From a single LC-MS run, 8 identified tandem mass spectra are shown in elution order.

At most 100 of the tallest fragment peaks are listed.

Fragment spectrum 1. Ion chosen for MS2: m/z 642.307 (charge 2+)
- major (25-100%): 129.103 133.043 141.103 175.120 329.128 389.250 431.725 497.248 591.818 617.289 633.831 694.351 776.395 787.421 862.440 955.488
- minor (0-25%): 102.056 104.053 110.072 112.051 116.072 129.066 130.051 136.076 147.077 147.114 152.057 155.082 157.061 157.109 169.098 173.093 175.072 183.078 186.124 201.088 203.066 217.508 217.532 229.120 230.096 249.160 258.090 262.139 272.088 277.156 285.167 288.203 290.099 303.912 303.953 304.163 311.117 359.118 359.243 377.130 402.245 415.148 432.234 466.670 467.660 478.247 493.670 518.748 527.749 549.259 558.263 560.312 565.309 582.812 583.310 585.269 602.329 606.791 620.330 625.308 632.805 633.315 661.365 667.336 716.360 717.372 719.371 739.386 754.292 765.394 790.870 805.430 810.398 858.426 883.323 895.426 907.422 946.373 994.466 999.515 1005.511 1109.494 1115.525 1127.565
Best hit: APC[Carbamidomethyl]PAAVPSEER
Probability: 0.99
Not ruled out: n/a
Molecular formula: C53H86N16O19S
Species: Mus musculus
Stretches of unproven order: P8-E10
Fragment assignments:
- y9, 955.488
- b3, 329.128
- imm. C(cam), 133.043
- y5, 617.289
- a2, 141.103
- y1, 175.120
- b2, 169.098
- y10, 1115.525
- y6, 716.360
- y10++, 558.263
- y8, 858.426
- y1-H2O, 157.109
- imm. E, 102.056
- y9++, 478.247
- b11, 1109.494
- b3-H2O, 311.117
- y11++, 606.791
- y10-H2O++, 549.259
- y2, 304.163

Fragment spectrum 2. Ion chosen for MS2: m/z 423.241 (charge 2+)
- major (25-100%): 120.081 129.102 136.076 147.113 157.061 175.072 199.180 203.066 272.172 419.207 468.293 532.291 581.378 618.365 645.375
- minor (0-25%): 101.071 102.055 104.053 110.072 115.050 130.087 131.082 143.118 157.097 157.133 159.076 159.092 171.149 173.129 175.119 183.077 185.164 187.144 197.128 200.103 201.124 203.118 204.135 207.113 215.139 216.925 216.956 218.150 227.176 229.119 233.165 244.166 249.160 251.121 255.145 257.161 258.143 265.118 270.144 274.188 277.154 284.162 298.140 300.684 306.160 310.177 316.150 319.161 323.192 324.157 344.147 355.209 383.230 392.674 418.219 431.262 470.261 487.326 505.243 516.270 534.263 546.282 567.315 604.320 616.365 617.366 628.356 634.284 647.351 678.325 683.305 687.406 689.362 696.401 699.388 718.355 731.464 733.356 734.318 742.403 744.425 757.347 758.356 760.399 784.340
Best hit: TGAENLLK
Probability: 0.90
Not ruled out: n/a
Molecular formula: C36H64N10O13
Species: Mus musculus
Stretches of unproven order: N5-L7
Fragment assignments:
- y1-H2O, 129.102
- y1, 147.113
- y1-NH3, 130.087
- b2, 159.076
- y7, 744.425
- a2, 131.082
- y6, 687.406
- imm. E, 102.055
- y5, 616.365
- y4++, 244.166
- y4, 487.326
Further peaks fit a co-eluting peptide: SDLLM[Oxidation]PR (2+), giving y1 175.119, b2 203.066, y2 272.172, b3 316.150, y3 419.207, y4 532.291, y5 645.375, y6 760.399

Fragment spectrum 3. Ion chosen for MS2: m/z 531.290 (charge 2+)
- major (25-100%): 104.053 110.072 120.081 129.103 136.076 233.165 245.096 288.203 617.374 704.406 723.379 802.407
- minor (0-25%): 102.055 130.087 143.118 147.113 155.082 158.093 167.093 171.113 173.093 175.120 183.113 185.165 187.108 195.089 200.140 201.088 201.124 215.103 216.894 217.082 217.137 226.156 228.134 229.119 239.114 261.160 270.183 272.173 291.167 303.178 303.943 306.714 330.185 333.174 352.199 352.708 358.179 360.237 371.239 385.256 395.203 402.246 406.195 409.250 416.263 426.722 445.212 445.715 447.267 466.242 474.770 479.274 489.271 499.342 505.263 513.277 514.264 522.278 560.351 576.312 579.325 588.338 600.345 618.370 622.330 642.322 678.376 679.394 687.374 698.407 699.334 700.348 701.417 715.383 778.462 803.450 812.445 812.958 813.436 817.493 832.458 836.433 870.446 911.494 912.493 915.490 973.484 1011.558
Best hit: [Acetyl]-AMISGLSGRK
Probability: 0.90
Not ruled out: n/a
Molecular formula: C44H80N14O14S
Stretches of unproven order: G8-R9
Fragment assignments:
- y1-H2O, 129.103
- y7, 704.406
- imm. M, 104.053
- b2, 245.096
- y6, 617.374
- y8, 817.493
- b3, 358.179
- y6-NH3, 600.345
- y8++, 409.250
- y1, 147.113
- y4, 447.267
- y7-NH3, 687.374
- a3, 330.185
- y7++, 352.708
- y9++, 474.770
- y1-NH3, 130.087
- y5, 560.351
- y3, 360.237
- b4, 445.212

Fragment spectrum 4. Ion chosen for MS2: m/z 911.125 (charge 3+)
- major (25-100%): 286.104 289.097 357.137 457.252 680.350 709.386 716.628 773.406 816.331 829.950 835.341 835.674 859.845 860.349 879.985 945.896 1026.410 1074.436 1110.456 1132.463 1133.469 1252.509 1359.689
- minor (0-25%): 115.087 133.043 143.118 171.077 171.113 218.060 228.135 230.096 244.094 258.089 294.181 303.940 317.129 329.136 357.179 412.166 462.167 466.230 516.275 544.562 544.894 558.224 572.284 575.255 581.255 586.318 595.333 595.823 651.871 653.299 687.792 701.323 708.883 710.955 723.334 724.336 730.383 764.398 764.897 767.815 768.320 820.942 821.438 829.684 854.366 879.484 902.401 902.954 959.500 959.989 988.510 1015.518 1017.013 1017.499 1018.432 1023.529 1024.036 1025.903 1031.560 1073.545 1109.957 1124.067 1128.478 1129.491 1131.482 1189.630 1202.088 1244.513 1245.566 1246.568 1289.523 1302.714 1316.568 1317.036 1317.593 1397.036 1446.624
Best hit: VAEGQTLDLSC[Carbamidomethyl]VVPGQAHAQVTWHK
Probability: 0.90
Not ruled out: n/a
Molecular formula: C119H187N35O37S
Species: Mus musculus
Stretches of unproven order: V1-A2, E3-G4, S10-V13, P14-K25
Fragment assignments:
- y12++, 680.350
- y12, 1359.689
- imm. C(cam), 133.043
- b2, 171.113
- y16++, 902.954
- y17++, 959.500
- y18++, 1017.013
- b4, 357.179
- y8-H2O, 988.510
- a2, 143.118
- y20++, 1124.067
- y19++, 1073.545
Further peaks fit a co-eluting peptide: LNM[Oxidation]EAINYMAADGDFK (2+), giving b2 228.135, y2 294.181, y4 466.230, y5 581.255, y7 723.334, y10 1131.482

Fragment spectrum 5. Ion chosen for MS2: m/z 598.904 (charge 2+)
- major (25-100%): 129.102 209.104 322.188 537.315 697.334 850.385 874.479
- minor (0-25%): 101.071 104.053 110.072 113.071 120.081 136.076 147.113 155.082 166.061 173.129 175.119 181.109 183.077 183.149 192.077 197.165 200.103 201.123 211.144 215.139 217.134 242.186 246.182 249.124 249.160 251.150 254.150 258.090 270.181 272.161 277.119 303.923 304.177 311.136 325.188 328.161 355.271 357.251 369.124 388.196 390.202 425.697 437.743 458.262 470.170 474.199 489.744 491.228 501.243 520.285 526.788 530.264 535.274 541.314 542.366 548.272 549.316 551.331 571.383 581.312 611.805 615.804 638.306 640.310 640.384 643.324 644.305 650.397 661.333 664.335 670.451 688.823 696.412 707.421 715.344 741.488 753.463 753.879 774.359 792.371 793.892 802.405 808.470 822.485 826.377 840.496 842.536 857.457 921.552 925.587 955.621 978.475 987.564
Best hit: LKITAVPTLLK
Probability: 0.90
Not ruled out: n/a
Molecular formula: C57H105N13O14
Species: Mus musculus
Stretches of unproven order: P7-L10
Fragment assignments:
- y1-H2O, 129.102
- y9, 955.621
- y8, 842.536
- b2, 242.186
- y5, 571.383
- b3, 355.271
- y1, 147.113
- y10++, 542.366
- y7, 741.488
- y6, 670.451
Further peaks fit a co-eluting peptide: QAQYLGMPINGPFKPDHYRY (4+), giving b2 200.103, b3 328.161, b4 491.228, y3 501.243, y4 638.306, b6 661.333, b7 792.371, y6 850.385, y7 978.475

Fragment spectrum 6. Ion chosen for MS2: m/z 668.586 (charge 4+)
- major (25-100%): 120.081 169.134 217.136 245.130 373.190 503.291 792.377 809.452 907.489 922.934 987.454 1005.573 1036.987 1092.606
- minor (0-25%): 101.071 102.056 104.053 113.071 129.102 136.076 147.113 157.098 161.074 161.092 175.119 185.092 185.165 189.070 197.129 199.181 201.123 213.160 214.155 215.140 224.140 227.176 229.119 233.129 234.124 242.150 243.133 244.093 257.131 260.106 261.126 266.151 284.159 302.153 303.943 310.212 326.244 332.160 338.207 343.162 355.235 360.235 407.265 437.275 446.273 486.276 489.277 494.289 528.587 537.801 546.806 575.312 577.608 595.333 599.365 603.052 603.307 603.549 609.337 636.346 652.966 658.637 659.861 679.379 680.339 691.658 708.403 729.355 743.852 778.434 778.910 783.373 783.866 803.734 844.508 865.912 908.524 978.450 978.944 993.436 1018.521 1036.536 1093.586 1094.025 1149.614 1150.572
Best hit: LMQLIVENFPSYRDEAEFEGKR
Probability: 0.99
Not ruled out: n/a
Molecular formula: C119H183N31O37S
Species: Mus musculus
Stretches of unproven order: L1-M2, S11-E17, G20-K21
Fragment assignments:
- y13++, 792.377
- a2, 217.136
- imm. F, 120.081
- y16++, 987.454
- b2, 245.130
- y17++, 1036.987
- b3, 373.190
- y15++, 922.934
- b7-H2O, 809.452
- imm. Q, 101.071
- y14++, 865.912
- int. LI, 227.176
- int. LI-CO, 199.181
- int. IV-CO, 185.165
- b4, 486.276
- y1, 175.119
- int. QL-CO, 214.155
- int. PS, 185.092
- y16-NH3++, 978.944
- y13+++, 528.587
- int. QL, 242.150
- int. MQ, 260.106
- int. VE, 229.119
- y12++, 743.852
- int. VE-CO, 201.123
- int. IV, 213.160
- int. LIV, 326.244
- int. VEN, 343.162
- y3, 360.235
- y17+++, 691.658
- int. QLI, 355.235
- y16-H2O++, 978.450
- y5, 636.346
- imm. E, 102.056
- imm. M, 104.053
- y13-NH3++, 783.866
- b5, 599.365
- y16+++, 658.637
- int. EN, 244.093
- int. PS-CO, 157.098
- y18+++, 729.355
- y14+++, 577.608
- imm. Y, 136.076
- y4, 489.277
- y13-H2O++, 783.373
Further peaks fit a co-eluting peptide: FPSPVTVYASIR (2+), giving b3 332.160, y4 446.273, y5 609.337, y6 708.403, y8 908.524, y9 1005.573, y10 1092.606

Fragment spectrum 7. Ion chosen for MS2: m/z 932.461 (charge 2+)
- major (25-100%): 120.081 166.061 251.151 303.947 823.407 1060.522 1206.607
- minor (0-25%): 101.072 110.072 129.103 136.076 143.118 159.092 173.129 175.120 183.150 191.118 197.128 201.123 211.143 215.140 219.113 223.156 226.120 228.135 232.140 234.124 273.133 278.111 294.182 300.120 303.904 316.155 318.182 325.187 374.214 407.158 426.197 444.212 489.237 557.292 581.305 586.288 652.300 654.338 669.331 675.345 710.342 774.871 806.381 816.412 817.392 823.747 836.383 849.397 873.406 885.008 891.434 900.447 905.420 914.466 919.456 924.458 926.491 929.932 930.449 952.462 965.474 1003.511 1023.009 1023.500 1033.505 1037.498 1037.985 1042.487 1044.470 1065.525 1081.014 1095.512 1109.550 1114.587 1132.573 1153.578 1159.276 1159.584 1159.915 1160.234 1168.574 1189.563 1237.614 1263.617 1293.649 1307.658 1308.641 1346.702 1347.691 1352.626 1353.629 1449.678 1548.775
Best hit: FAPPVYEPFFPPGENR
Probability: 0.99
Not ruled out: n/a
Molecular formula: C91H122N20O23
Species: Mus musculus
Stretches of unproven order: F1-A2, P4-V5, P8-F9, P11-N15
Fragment assignments:
- y14++, 823.407
- y9, 1060.522
- imm. F, 120.081
- b2, 219.113
- y1, 175.120
- a2, 191.118
- imm. Y, 136.076
- y10-H2O++, 586.288
- b6, 675.345
- int. PPV, 294.182
- y6, 669.331
- y10, 1189.563
- int. PVYE, 489.237
- y11 13C, 1353.629
- y11, 1352.626
- y7, 816.412
- y13++, 774.871
- y6-NH3, 652.300

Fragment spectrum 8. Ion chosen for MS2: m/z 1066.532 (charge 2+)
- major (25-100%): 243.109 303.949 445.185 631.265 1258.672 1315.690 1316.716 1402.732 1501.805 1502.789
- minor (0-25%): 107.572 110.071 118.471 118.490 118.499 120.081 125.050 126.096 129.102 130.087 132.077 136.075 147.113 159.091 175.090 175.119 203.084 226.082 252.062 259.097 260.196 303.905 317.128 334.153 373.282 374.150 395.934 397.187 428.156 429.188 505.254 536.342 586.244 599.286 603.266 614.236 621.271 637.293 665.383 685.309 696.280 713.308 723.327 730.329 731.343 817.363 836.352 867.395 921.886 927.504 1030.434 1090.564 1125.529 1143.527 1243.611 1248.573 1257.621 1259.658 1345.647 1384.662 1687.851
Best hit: AMNQWVSGPAYYVEYLIK
Probability: 0.99
Not ruled out: n/a
Molecular formula: C101H146N22O27S
Species: Mus musculus
Stretches of unproven order: A1-M2, P9-A10, Y12-V13
Fragment assignments:
- y12, 1402.732
- y11, 1315.690
- int. NQ, 243.109
- y13, 1501.805
- b5, 631.265
- y10, 1258.672
- b4, 445.185
- b6, 730.329
- y7, 927.504
- a5, 603.266
- b2, 203.084
- b6-NH3, 713.308
- y5, 665.383
- int. NQW, 429.188
- y4, 536.342
- y1-H2O, 129.102
- y14, 1687.851
- imm. Y, 136.075
- b3, 317.128
- b5-NH3, 614.236
- a2, 175.090
- y8, 1090.564
- y1, 147.113
- y3, 373.282
- int. MNQ, 374.150
- y2, 260.196
- b7, 817.363
- b4-NH3, 428.156
- imm. W, 159.091
- y1-NH3, 130.087

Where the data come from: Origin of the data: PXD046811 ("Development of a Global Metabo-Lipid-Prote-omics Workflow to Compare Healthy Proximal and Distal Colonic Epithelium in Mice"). The sample under study is from Mus musculus. The sample: genotype: wild type; health: healthy. For digestion, trypsin was used. Run on Q Exactive HF-X, fragmented with HCD.